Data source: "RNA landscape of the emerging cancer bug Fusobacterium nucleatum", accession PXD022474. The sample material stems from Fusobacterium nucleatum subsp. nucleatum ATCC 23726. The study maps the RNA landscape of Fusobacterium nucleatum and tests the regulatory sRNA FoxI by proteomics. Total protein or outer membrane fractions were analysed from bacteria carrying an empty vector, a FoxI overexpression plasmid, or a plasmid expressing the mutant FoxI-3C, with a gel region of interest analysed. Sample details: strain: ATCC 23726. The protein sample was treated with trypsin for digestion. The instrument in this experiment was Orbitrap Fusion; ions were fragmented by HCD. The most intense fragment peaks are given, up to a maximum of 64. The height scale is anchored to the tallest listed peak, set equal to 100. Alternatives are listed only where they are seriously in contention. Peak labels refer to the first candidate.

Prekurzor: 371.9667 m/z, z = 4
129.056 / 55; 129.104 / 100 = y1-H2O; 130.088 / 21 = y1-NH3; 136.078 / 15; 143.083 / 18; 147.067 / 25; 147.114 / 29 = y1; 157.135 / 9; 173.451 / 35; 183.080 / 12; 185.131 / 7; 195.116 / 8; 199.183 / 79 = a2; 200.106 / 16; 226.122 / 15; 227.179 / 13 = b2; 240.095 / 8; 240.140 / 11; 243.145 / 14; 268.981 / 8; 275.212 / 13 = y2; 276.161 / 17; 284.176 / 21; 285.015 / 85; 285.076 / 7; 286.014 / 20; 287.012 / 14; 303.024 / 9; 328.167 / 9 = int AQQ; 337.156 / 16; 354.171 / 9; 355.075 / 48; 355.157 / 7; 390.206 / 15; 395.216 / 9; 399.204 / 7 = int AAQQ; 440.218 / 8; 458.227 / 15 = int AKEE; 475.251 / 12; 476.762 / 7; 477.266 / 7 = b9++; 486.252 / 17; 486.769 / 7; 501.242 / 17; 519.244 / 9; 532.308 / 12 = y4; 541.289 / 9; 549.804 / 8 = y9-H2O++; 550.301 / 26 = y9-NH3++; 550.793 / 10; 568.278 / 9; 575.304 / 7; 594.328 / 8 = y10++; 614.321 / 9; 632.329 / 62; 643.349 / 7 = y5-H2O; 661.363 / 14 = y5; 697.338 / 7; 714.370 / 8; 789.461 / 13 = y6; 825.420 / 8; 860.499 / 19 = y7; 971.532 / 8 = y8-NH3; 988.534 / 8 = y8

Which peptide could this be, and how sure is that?
LIAAQQAKEEQKK, 99%